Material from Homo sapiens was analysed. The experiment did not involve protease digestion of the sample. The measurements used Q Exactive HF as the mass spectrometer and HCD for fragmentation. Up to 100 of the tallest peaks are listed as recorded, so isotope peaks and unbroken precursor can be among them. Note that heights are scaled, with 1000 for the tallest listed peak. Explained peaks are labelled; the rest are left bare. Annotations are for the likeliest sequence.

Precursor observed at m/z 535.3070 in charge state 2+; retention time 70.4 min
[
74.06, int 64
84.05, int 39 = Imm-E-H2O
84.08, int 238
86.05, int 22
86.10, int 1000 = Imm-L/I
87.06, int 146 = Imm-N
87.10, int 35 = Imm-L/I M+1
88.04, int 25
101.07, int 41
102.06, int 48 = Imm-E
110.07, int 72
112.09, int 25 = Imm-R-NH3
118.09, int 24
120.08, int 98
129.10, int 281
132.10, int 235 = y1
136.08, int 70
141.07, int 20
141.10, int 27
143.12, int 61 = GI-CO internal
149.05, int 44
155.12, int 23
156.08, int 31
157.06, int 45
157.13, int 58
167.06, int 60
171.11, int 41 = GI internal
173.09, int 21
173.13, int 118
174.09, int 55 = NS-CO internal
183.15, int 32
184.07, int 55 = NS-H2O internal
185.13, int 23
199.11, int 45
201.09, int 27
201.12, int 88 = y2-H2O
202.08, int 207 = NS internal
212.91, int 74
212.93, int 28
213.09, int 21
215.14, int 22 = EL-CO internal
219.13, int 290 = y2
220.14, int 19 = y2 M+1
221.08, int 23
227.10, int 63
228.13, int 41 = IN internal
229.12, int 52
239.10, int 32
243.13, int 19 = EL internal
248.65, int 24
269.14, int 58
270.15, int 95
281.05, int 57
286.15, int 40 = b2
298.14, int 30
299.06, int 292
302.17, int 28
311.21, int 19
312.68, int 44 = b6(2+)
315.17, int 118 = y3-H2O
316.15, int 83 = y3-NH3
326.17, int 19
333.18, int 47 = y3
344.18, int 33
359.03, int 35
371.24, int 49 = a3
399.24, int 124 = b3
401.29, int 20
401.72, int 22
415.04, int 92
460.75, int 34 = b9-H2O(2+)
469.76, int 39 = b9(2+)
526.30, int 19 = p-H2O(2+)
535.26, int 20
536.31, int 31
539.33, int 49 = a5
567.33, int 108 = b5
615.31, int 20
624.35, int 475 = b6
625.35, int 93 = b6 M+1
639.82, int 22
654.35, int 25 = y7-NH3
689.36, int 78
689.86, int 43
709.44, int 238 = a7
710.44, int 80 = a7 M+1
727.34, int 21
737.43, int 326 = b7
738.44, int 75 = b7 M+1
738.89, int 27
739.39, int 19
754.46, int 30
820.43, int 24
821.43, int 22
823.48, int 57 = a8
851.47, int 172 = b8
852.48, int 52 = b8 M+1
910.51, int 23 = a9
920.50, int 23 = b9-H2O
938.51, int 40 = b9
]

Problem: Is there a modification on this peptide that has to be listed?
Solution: No modifications to list.

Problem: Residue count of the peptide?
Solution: The peptide is 10 residues long.

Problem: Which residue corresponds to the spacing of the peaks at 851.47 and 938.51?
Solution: Subtraction gives 87.04, which matches the residue mass of serine (S) (87.03).

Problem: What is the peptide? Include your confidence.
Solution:
1) RELPAGINSI	99%

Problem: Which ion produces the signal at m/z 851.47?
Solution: The peak at m/z 851.47 is the ion b8, which here means the first 8 residues (RELPAGIN), charge 1+.

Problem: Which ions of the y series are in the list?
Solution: y1, y2 and y3.

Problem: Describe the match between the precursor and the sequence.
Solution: m/z calculated: 535.3037. Resulting error: +6.2 ppm.